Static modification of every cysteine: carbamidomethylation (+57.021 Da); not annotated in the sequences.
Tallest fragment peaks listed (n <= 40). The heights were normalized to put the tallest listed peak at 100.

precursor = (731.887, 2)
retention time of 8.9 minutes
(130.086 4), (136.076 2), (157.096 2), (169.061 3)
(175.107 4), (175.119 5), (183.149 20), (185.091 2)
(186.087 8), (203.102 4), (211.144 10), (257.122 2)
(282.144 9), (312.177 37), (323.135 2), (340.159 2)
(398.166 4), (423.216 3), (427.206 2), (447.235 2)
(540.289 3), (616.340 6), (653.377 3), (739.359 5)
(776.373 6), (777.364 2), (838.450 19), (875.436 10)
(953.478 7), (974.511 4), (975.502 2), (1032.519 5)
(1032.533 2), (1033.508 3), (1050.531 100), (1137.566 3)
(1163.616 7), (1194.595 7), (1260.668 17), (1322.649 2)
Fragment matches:
| m/z | ion |
|---|---|
| 175.119 | y1+ |
| 312.177 | y2+ |
| 427.206 | y3+ |
| 540.289 | y4+ |
| 653.377 | y5+ |
| 838.450 | y7+ |
| 953.478 | y8+ |
| 1050.531 | y9+ |
| 1163.616 | y10+ |
| 1260.668 | y11+ |
| 203.102 | b2+ |
| 1032.519 | y9-H2O+ |
| 1033.508 | y9-NH3+ |
| 185.091 | b2-H2O+ |
| 282.144 | b3-H2O+ |
| 175.107 | a2+ |
| 183.149 | PL-CO internal |
| 211.144 | PL internal |
| 398.166 | PDGQ internal |
Assignment: TTPLPDGQILDHR
Assignment confidence: almost certain, 99%
Modified residues: none | Molecular formula: C63H103N19O21 | Monoisotopic mass: 1461.7576 Da | Matched intensity: 77% | Bonds covered: 10 of 12 | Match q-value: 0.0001
Looks chimeric with: ANATVDGLEQGYVVCPSEKR [z=3] - b2+ 186.087, b3+ 257.122, y5+ 616.340, y6+ 776.373, y7+ 875.436, y8+ 974.511, y9+ 1137.566, y10+ 1194.595, y11+ 1322.649

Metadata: Protein cleavage by trypsin. Spectrometer: Orbitrap Fusion Lumos.